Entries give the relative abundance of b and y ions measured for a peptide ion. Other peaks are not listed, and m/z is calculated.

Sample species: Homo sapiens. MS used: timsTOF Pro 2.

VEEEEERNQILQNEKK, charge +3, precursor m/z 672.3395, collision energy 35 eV
275.21	98% = y2
358.16	100% = b3
518.29	44% = y4
572.25	79% = b9++
635.86	94% = y10++
646.35	46% = y5
700.39	71% = y11++
759.44	65% = y6
764.91	70% = y12++
829.43	42% = y13++
870.91	34% = b14++
872.52	49% = y7
893.95	78% = y14++
958.47	70% = y15++
1015.43	23% = b8
1256.58	72% = b10

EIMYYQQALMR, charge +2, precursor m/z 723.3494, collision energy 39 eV
419.24	100% = y3
618.34	28% = y5
746.40	54% = y6
909.46	51% = y7
1072.52	47% = y8
1203.56	31% = y9

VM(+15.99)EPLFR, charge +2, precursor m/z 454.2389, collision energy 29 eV
247.11	33% = b2
322.19	17% = y2
376.15	30% = b3
435.27	41% = y3
532.32	100% = y4
661.37	47% = y5
808.40	65% = y6

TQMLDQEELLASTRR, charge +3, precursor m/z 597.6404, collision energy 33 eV
230.11	65% = b2
361.15	36% = b3
473.28	39% = y8++
590.34	33% = y5
601.83	37% = y10++
659.34	74% = y11++
703.42	35% = y6
715.88	56% = y12++
781.40	100% = y13++
845.43	34% = y14++
945.55	22% = y8
1074.59	22% = y9

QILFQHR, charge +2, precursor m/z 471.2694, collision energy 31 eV
312.18	57% = y2
440.24	100% = y3
587.30	69% = y4
700.39	69% = y5
813.47	33% = y6

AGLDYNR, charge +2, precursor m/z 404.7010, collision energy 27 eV
289.16	57% = y2
452.23	100% = y3
567.25	57% = y4
634.28	19% = b6
680.34	38% = y5
737.36	23% = y6